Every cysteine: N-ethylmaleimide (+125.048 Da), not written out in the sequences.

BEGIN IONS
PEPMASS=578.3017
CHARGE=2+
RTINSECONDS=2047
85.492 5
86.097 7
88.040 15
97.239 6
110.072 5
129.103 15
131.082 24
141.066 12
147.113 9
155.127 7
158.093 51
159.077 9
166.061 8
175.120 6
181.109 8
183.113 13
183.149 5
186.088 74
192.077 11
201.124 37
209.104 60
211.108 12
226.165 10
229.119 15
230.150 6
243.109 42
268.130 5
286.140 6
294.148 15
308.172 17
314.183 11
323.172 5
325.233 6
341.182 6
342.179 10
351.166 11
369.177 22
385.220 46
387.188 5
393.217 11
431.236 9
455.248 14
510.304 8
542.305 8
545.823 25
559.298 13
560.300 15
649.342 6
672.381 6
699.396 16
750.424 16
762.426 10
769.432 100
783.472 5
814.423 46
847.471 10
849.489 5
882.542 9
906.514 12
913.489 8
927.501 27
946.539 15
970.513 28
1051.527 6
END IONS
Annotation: 88.04 Imm-D | 155.13 y1 | 158.09 a2 | 186.09 b2 | 226.17 y2 | 243.11 b3 | 314.18 a4 | 325.23 y3 | 342.18 b4 | 699.40 y7 | 750.42 y8-64 | 814.42 y8 | 849.49 y9-64 | 906.51 y10-64 | 913.49 y9 | 970.51 y10
ID: NAGVDGAM[Oxidation]VVAK[Label:13C(6)15N(2)] (0.99)
Modifications: oxidation on M8 and a heavy SILAC label on K12; Chemical formula: C41[13C]6H82N12[15N]2O17S; Theoretical neutral mass: 1154.5845 Da; Mass error: +3.8 ppm; Backbone bonds with an ion: 7 of 11; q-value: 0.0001; Neutral mass: 1154.589 Da; Stretches of unproven order: N1-A2, G6-V9

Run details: This sample is of Drosophila melanogaster origin. Sample conditions: strain: S2R+; material: cells; silac mix: Hakai knockdown (heavy) vs lacZ control knockdown (light), forward. The proteins were cleaved with trypsin. Instrument and fragmentation method: Q Exactive Plus, HCD.